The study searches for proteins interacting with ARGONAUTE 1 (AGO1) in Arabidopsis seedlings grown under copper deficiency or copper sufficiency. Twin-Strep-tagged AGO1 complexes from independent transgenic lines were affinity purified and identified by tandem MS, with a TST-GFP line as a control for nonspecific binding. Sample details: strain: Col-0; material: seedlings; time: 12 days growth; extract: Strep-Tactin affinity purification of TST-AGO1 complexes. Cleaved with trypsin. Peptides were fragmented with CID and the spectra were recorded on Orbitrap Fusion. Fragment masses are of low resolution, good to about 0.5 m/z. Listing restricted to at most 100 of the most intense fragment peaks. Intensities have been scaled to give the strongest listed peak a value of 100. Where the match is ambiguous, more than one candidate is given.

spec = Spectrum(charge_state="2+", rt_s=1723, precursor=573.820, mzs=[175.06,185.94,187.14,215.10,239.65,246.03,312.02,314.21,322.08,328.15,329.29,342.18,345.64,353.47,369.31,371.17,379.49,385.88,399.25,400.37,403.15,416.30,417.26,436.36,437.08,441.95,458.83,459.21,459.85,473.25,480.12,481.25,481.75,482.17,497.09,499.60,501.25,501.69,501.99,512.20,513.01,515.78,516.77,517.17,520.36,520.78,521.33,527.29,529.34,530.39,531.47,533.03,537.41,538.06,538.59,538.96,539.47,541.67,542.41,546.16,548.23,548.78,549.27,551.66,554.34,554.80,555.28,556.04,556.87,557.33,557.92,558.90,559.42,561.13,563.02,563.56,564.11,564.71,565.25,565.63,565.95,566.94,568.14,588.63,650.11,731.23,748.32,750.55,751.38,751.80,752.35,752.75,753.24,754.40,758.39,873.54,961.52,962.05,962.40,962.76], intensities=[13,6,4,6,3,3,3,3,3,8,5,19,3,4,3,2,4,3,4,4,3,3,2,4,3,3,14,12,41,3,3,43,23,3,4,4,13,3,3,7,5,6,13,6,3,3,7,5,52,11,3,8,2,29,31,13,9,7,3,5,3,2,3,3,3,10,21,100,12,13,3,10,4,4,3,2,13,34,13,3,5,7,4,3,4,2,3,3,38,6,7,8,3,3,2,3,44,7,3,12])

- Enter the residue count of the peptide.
  It has 10 residues.

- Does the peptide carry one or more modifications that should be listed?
  Yes, this peptide has carbamidomethylation on C9.

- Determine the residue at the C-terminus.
  Arginine (R).

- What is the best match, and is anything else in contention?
  GKPITTLTC(+57.02)R (very likely)

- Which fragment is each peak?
  y1 175.06 | y8++ 481.25 | y4 549.27 | parent-H2O++ 564.71 | y6 751.38 | y8 961.52

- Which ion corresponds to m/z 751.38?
  The peak at m/z 751.38 comes from y6, that is, the last 6 residues (TTLTCR), charge 1+.

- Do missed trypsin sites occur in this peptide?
  Missed sites: 0.